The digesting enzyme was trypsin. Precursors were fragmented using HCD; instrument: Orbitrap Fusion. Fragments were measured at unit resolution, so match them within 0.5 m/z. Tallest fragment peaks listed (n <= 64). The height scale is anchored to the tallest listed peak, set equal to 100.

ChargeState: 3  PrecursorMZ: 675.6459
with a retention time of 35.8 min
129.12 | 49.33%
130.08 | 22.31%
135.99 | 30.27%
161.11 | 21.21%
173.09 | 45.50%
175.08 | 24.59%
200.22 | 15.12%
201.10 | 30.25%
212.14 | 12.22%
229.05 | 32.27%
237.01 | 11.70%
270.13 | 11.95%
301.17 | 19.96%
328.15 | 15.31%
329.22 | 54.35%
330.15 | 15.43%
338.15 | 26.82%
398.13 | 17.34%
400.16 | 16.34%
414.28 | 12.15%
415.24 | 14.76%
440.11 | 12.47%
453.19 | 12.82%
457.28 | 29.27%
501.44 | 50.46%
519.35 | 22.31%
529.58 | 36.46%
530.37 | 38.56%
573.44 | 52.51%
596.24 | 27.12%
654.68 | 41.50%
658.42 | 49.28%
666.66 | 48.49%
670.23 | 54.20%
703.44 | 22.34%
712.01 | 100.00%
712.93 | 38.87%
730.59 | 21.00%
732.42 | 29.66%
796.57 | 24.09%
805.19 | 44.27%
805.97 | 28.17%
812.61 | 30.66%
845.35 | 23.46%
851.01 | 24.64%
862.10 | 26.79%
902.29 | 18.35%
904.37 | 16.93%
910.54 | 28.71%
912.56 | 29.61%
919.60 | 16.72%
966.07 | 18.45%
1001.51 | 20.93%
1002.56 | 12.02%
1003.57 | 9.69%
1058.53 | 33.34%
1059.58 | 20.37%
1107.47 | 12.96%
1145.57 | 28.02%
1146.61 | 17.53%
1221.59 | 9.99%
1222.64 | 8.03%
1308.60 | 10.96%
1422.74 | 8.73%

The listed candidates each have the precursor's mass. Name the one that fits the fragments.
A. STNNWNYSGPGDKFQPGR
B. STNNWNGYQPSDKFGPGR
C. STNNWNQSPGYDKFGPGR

A fits best. b and y ions matched to peaks: 19 for A, 8 for B and 9 for C.

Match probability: 0.99
Peak identities:
* 135.99 = imm. Y
* 161.11 = a2+
* 175.08 = y1+
* 229.05 = y4++
* 329.22 = y3+
* 400.16 = b4-NH3+
* 457.28 = y4+
* 501.44 = y9++
* 529.58 = y10++
* 573.44 = y11++
* 654.68 = y12++
* 712.01 = y13++
* 732.42 = y6+
* 805.19 = y14++
* 862.10 = y15++
* 904.37 = y8+
* 1001.51 = y9+
* 1002.56 = y9+ M+1
* 1058.53 = y10+
* 1059.58 = y10+ M+1
* 1145.57 = y11+
* 1146.61 = y11+ M+1
* 1308.60 = y12+
* 1422.74 = y13+